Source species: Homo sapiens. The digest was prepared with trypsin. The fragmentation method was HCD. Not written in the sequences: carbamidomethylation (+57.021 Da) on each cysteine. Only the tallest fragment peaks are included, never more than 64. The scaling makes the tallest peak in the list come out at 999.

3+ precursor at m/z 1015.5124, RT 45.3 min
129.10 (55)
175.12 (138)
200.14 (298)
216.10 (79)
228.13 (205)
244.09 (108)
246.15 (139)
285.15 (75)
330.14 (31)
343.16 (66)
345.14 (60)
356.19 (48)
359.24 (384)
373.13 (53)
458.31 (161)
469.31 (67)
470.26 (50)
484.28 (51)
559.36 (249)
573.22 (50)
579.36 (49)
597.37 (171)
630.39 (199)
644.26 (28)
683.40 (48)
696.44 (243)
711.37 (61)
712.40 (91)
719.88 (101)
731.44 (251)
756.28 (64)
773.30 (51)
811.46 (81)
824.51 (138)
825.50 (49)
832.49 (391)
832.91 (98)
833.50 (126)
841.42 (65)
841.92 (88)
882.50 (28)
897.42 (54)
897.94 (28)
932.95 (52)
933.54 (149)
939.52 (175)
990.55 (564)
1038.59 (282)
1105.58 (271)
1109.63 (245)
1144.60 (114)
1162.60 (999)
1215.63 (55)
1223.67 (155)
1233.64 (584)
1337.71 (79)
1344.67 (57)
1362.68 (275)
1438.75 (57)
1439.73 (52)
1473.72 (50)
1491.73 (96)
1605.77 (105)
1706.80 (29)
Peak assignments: 175.12 [y1], 200.14 [a2], 216.10 [int. NT], 228.13 [b2], 244.09 [int. QD], 246.15 [y2], 285.15 [b3], 343.16 [int. VQD], 345.14 [int. TNE], 356.19 [b4], 359.24 [y3], 373.13 [int. NEE], 458.31 [y4], 469.31 [int. KLVQ], 470.26 [b9++], 484.28 [b5], 559.36 [y5], 579.36 [b6-H2O], 597.37 [b6], 630.39 [y6], 696.44 [b7], 711.37 [b14-NH3++], 719.88 [b14++], 731.44 [y7], 832.49 [y8], 832.91 [b16-NH3++], 841.42 [b16++], 841.92 [b16++ isotope], 897.42 [b17-NH3++], 932.95 [b18-NH3++], 933.54 [y9], 939.52 [b9], 990.55 [y10], 1038.59 [b10], 1105.58 [y11], 1109.63 [b11], 1144.60 [y12-H2O], 1162.60 [y12], 1215.63 [y13-H2O], 1223.67 [b12], 1233.64 [y13], 1337.71 [b13], 1344.67 [y26++], 1362.68 [y14], 1438.75 [b14], 1473.72 [y15-H2O], 1491.73 [y15], 1605.77 [y16], 1706.80 [y17]
Proposed peptide: NIGAKLVQDVANNTNEEAGDGTTTATVLAR at M+1
Estimated confidence: 90%
Also possible: none in contention
Modifications: none | Molecular formula: C125H211N39O49 | Monoisotopic mass: 3042.5218 Da | Explained intensity: 90% | Backbone bonds with an ion: 27 of 29 | Observed mass: 3043.515 Da (M+1 peak) | Stretches of unproven order: N1-I2, Q8-D9